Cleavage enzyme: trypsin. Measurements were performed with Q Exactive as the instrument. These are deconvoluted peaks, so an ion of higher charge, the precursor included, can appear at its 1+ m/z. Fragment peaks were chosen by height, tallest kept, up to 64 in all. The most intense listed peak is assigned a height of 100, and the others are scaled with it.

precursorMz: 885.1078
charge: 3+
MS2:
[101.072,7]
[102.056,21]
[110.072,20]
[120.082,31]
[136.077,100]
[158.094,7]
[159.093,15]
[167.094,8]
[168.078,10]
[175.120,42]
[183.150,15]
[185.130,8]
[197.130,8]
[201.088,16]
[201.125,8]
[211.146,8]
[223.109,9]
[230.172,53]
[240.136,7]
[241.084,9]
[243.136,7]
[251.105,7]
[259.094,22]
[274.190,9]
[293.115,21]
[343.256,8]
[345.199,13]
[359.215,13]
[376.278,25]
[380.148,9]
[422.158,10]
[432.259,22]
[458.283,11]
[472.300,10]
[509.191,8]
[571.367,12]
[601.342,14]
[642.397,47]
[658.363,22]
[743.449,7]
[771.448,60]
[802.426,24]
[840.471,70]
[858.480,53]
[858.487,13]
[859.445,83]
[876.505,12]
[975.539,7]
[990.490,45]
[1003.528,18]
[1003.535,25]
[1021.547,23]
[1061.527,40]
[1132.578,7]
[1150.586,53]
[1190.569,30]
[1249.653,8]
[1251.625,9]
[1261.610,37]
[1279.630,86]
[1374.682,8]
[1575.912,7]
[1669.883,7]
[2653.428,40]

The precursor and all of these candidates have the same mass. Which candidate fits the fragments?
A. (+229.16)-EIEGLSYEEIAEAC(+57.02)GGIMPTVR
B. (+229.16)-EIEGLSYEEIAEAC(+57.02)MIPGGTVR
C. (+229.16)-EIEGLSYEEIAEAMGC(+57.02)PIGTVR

Candidate C, (+229.16)-EIEGLSYEEIAEAMGC(+57.02)PIGTVR.

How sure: 99%
Labelled peaks: 136.077 = imm(Y) | 1279.630 = b9 | 859.445 = y8 | 840.471 = b6-H2O | 771.448 = b5 | 858.480 = b6 | 230.172 = cleaved tag | 1150.586 = b8 | 642.397 = y6 | 990.490 = y9 | 175.120 = y1 | 1061.527 = y10 | 1261.610 = y12 | 1190.569 = y11 | 802.426 = y7 | 1021.547 = b7 | 658.363 = b4 | 432.259 = y4 | 259.094 = int(EE) | 293.115 = int(YE) | 102.056 = imm(E) | 1003.528 = b7-H2O | 201.088 = int(AE) | 183.150 = int(PI-CO) | 601.342 = b3 | 359.215 = b1 | 422.158 = int(YEE) | 472.300 = b2 | 380.148 = int(SYE) | 223.109 = int(SY-CO) | 241.084 = int(EE-H2O) | 274.190 = y2 | 211.146 = int(PI) | 201.125 = int(LS) | 1374.682 = y13 | 185.130 = int(IA) | 509.191 = int(SYEE) | 1132.578 = b8-H2O | 743.449 = a5 | 158.094 = y1-NH3 | 251.105 = int(SY) | 243.136 = int(IE)